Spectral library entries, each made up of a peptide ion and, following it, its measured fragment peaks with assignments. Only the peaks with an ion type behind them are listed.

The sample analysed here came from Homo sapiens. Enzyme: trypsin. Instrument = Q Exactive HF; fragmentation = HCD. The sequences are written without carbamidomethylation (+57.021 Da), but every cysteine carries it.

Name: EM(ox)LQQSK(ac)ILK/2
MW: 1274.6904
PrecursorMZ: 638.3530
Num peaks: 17
213.087 29 b2-CH4SO
214.153 36 internal LQ-CO
242.148 33 internal LQ
258.144 19 internal SK(ac)
259.074 100 b2-H2O
260.195 31 y2
277.084 37 b2
371.228 17 y6-NH3(2+)
372.156 27 b3-H2O
373.279 17 y3
500.214 14 b4-H2O
543.381 15 y4
630.413 39 y5
758.470 46 y6
869.494 27 y7-NH3
886.527 37 y7
999.611 47 y8
Conf.: firm, 99%

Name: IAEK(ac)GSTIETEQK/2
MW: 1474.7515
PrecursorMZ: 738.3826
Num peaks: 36
201.086 7 internal AE
228.133 5 internal K(ac)G
257.160 9 y2-H2O
258.144 14 y2-NH3
275.170 13 y2
282.143 23 internal EK(ac)-H2O
300.155 18 internal EK(ac)
314.171 9 b3
315.166 6 internal K(ac)GS
339.166 15 internal EK(ac)G-H2O
353.181 7 internal AEK(ac)-H2O
357.177 4 internal EK(ac)G
371.193 14 internal AEK(ac)
386.202 11 y3-H2O
387.194 3 y3-NH3
404.214 10 y3
428.215 4 internal AEK(ac)G
484.280 4 b4
488.230 3 y4-NH3
505.262 35 y4
572.795 5 y10-H2O(2+)
581.798 10 y10(2+)
616.286 6 y5-H2O
634.306 31 y5
729.373 6 b7
747.387 18 y6
848.439 18 y7
935.469 22 y8
974.479 6 y9-H2O
975.467 6 y9-NH3
992.490 100 y9
1162.596 26 y10
1273.632 3 y11-H2O
1274.634 4 y11-H2O M+1
1291.623 8 y11
1362.679 5 y12
Conf.: firm, 99%

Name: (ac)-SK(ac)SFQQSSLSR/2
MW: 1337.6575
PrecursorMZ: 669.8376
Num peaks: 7
282.144 73 b2-H2O
369.176 55 b3-H2O
549.300 41 y5
677.356 59 y6
805.409 36 y7
952.478 32 y8
1039.502 100 y9
Conf.: firm, 99%